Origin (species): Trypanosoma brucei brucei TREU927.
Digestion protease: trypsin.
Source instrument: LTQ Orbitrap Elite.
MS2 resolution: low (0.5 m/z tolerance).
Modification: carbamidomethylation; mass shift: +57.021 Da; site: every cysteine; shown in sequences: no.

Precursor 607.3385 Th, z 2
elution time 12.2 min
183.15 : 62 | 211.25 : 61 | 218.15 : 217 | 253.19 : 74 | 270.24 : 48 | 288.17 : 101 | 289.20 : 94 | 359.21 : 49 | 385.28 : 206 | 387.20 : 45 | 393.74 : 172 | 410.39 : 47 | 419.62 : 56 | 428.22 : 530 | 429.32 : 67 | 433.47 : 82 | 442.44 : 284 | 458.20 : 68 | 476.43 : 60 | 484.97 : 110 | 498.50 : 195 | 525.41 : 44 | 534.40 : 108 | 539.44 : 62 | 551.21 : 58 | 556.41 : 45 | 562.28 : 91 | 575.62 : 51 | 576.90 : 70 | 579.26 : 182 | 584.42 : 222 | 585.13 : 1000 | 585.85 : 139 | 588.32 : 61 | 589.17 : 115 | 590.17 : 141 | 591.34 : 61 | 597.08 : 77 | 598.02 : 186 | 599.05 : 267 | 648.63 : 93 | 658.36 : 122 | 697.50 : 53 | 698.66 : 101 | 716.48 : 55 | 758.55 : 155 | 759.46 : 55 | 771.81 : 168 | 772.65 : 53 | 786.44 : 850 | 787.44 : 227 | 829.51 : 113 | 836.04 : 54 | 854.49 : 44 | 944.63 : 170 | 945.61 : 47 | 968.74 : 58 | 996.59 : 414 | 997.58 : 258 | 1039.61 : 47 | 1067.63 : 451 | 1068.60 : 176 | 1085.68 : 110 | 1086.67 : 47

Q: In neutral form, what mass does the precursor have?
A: Result 1212.662 Da; calc: (m/z − 1.00728) × 2.

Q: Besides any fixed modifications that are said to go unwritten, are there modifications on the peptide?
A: Modifications to report: none.

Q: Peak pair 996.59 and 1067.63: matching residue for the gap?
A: Spacing 71.04 -> alanine (A), residue mass 71.04.

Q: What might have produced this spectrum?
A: {"IRDICQPLAK": 0.99}

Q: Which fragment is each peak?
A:
* 218.15 = y2
* 253.19 = b2-NH3
* 270.24 = b2
* 385.28 = b3
* 393.74 = b6++
* 410.39 = y4-H2O
* 428.22 = y4
* 429.32 = y4 isotope
* 442.44 = b7++
* 534.40 = b9++
* 539.44 = y5-NH3
* 556.41 = y5
* 658.36 = b5
* 716.48 = y6
* 786.44 = b6
* 787.44 = b6 isotope
* 829.51 = y7
* 944.63 = y8
* 945.61 = y8 isotope
* 996.59 = b8
* 997.58 = b8 isotope
* 1039.61 = a9
* 1067.63 = b9
* 1068.60 = b9 isotope